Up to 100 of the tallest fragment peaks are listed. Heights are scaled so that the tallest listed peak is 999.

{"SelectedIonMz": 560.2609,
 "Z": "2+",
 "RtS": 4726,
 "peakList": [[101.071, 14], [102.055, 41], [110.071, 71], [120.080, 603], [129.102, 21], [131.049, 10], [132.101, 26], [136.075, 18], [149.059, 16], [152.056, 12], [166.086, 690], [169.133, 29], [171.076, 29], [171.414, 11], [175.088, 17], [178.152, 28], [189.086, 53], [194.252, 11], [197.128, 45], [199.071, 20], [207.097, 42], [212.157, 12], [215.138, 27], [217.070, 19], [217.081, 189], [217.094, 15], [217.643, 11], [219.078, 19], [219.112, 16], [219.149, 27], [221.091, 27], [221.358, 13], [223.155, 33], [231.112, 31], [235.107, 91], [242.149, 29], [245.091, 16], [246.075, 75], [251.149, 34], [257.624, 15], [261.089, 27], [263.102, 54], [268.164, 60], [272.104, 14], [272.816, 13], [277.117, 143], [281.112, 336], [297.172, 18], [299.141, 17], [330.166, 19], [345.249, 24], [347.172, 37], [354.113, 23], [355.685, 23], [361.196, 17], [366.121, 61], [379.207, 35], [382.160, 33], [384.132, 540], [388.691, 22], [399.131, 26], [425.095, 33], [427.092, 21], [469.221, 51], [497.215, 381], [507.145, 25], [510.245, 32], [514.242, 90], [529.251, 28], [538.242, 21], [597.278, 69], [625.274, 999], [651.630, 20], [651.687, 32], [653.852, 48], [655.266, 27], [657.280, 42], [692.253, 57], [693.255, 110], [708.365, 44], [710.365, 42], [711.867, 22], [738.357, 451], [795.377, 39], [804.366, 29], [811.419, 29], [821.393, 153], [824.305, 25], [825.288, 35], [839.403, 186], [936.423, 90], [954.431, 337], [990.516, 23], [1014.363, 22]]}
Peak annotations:
* 166.086 = y1
* 281.112 = y2
* 382.160 = y3
* 384.132 = b3
* 497.215 = b4
* 625.274 = b5
* 738.357 = b6
* 839.403 = b7
* 954.431 = b8
* 263.102 = y2-H2O
* 366.121 = b3-H2O
* 821.393 = b7-H2O
* 936.423 = b8-H2O
* 219.078 = a2
* 469.221 = a4
* 597.278 = a5
* 710.365 = a6
* 189.086 = internal TD-CO
* 197.128 = internal IT-H2O
* 199.071 = internal TD-H2O
* 215.138 = internal IT
* 217.081 = internal TD
* 223.155 = internal HI-CO
* 242.149 = internal IQ
* 251.149 = internal HI
* 330.166 = internal ITD
* 379.207 = internal HIQ
* 510.245 = internal MHIQ
* 101.071 = imm(Q)
* 110.071 = imm(H)
* 120.080 = imm(F)
First choice: DMHIQITDF 99%
Elemental formula: C49H74N12O16S
Theoretical neutral mass: 1118.5066 Da
Mass error: +0.5 ppm
Explained intensity: 74%
Bond coverage: 6 of 8
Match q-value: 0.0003
From protein: 3-phosphoinositide-dependent protein kinase 1 (PDPK1, O15530)
Location: 216-224
Neutral mass: 1118.507 Da
Residues the ladder does not order: D1-H3

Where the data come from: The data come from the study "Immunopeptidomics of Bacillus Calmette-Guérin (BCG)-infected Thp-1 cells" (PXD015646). Conditions of this sample: organism: Homo sapiens infected with Mycobacterium bovis BCG; strain: THP-1; material: macrophage-like cells (PMA-differentiated); treatment: infection with BCG-GFP; extract: HLA class I-bound peptides (W6/32 immunoprecipitation); fraction: pooled odd HPLC fractions. No protease was used to prepare these peptides. Instrument of acquisition: Orbitrap Fusion Lumos.